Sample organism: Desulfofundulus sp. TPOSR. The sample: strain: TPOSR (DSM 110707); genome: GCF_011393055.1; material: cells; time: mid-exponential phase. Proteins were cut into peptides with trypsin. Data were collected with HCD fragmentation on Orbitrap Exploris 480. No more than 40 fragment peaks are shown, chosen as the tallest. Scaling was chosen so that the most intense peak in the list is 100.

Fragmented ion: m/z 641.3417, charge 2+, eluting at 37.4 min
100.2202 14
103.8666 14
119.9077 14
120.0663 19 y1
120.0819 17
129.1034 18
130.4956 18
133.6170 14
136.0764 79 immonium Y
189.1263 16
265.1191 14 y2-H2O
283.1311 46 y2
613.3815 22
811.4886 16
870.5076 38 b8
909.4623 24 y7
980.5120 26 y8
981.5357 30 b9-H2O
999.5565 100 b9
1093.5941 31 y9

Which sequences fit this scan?
STLADRLLEYT (prob. 0.99)

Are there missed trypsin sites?
The enzyme failed to cut after R6, giving a count of 1.

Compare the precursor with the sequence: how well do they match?
theoretical_mz=641.3379; error=+5.9 ppm.